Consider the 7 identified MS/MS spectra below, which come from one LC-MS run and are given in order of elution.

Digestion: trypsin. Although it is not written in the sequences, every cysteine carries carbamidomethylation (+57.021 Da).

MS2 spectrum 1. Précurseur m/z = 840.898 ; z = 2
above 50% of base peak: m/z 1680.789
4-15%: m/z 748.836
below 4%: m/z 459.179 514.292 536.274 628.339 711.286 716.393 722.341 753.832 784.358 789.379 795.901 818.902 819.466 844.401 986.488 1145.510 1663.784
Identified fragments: 514.292 y_4, 536.274 b_5, 628.339 y_5, 748.836 y_12^2+, 753.832 b_13^2+, 784.358 y_13^2+, 1145.510 y_9, 1680.789 parent
Peptide candidates:
1. IAHDVCEEVNPEIR | very likely, 90%

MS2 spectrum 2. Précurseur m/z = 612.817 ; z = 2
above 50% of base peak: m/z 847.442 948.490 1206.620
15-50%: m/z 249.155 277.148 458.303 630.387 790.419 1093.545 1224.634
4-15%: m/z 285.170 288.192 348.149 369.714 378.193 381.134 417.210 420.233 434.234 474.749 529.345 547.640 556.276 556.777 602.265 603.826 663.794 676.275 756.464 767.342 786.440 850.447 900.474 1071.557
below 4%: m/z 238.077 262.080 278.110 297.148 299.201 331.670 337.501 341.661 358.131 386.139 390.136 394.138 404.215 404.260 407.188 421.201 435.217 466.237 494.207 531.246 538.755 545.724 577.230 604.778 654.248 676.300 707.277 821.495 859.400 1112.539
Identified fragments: 249.155 a_2, 277.148 b_2, 378.193 b_3, 417.210 b_4-18, 435.217 b_4, 458.303 y_4, 466.237 y_9-17^2+, 474.749 y_9^2+, 529.345 y_5, 556.276 y_10^2+, 556.777 y_10^2+ isotope, 577.230 b_5-18, 603.826 parent-18^2+, 630.387 y_6, 767.342 b_7, 790.419 y_7, 847.442 y_8, 948.490 y_9, 1093.545 y_10-18, 1224.634 parent
Peptide candidates:
1. LYTGCTAAVLR | near certain, 99%

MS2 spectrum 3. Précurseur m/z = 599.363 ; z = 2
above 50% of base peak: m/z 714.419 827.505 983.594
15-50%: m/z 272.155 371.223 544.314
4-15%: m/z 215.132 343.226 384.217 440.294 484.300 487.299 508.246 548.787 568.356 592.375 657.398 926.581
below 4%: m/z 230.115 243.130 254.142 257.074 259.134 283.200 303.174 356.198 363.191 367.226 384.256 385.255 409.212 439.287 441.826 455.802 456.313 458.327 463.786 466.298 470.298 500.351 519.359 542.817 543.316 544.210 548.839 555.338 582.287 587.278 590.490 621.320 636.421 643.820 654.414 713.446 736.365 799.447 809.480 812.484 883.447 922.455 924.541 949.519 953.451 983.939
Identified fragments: 272.155 b_3, 303.174 y_3, 371.223 b_4, 456.313 a_5, 463.786 y_10^2+, 466.298 b_5-18, 484.300 b_5, 487.299 y_5, 544.314 y_6, 548.839 y_12^2+, 654.414 b_7, 657.398 y_7, 714.419 y_8, 827.505 y_9, 926.581 y_10, 983.594 y_11
Peptide candidates:
1. TLGVIGLGAIGAR | near certain, 99%

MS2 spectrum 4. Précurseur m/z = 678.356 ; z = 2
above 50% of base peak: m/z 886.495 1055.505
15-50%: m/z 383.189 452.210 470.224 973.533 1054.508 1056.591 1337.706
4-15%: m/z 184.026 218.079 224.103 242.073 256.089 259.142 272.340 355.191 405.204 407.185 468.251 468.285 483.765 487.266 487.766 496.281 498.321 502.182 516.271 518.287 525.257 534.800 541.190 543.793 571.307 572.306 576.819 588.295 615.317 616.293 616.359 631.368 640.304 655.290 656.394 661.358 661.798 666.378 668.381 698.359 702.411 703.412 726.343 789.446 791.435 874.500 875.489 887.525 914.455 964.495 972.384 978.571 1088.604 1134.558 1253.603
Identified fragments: 383.189 b_4, 405.204 y_3, 452.210 b_5-18, 470.224 b_5, 487.266 y_9^2+, 487.766 y_9^2+ isotope, 518.287 y_4, 534.800 y_10-18^2+, 631.368 y_5, 702.411 y_6, 789.446 y_7, 886.495 y_8, 973.533 y_9
Peptide candidates:
1. (-17.03)-QSALSPSAIITER | near certain, 99%

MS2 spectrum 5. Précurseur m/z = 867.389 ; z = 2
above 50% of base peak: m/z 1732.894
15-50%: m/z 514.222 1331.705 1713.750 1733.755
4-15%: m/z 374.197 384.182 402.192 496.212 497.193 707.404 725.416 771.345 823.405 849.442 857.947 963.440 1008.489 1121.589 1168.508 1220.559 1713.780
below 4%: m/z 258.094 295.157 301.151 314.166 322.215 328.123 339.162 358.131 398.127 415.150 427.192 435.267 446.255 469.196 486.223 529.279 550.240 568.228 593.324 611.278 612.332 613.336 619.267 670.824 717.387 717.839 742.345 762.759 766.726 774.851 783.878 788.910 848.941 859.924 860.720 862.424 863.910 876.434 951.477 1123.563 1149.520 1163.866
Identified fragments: 358.131 b_4, 398.127 b_5-17, 415.150 b_5, 446.255 y_4, 496.212 b_6-18, 497.193 b_6-17, 514.222 b_6, 568.228 b_7-17, 771.345 b_8, 963.440 y_8, 1149.520 y_9, 1220.559 y_10
Peptide candidates:
1. DANGGVAWSEWDDALK | very likely, 90%

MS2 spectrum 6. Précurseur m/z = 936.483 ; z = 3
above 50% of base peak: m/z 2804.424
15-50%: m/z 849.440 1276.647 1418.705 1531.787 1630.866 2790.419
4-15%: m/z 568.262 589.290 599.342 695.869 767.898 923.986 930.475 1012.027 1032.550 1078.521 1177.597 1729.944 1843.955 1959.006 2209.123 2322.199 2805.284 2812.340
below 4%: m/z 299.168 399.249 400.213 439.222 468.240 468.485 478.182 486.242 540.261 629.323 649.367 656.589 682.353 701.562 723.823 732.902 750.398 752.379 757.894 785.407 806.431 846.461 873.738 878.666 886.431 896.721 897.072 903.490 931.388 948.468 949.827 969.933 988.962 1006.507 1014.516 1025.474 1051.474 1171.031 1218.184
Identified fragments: 439.222 y_3, 468.240 b_5-18, 568.262 y_4, 589.290 y_10^2+, 599.342 b_6, 752.379 y_6, 757.894 b_15-17^2+, 785.407 b_8, 849.440 y_7, 930.475 parent-18^3+, 948.468 b_9, 1012.027 y_18^2+, 1078.521 y_9, 1177.597 y_10, 1276.647 y_11, 1418.705 b_14, 1531.787 b_15, 1630.866 b_16, 1729.944 b_17, 1959.006 b_19, 2209.123 y_20, 2322.199 y_21
Peptide candidates:
1. ALATELGEYGADKVIVVDNPALETYR | very likely, 90%

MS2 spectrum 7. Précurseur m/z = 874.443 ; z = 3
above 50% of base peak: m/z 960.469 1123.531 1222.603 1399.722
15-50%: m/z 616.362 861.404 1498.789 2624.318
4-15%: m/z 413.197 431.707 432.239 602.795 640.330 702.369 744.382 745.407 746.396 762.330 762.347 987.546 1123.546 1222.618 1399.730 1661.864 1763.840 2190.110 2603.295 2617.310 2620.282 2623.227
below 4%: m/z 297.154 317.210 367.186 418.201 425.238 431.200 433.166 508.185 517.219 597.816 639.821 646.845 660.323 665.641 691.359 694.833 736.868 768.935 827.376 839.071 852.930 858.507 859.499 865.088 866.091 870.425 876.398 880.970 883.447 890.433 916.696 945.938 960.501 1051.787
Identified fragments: 432.239 y_4, 602.795 b_11-18^2+, 616.362 y_6, 660.323 b_12^2+, 691.359 y_13-18^2+, 694.833 b_13-18^2+, 744.382 b_14-18^2+, 745.407 y_7, 762.347 b_7, 858.507 y_8, 861.404 b_8, 880.970 y_16^2+, 960.469 b_9, 987.546 y_9, 1123.546 b_10, 1222.603 b_11, 1399.730 y_13, 1498.789 y_14, 1661.864 y_15, 1763.840 b_16, 2190.110 b_20
Peptide candidates:
1. HTPVPDDVVYVPSVEELEALDVAK | very likely, 90%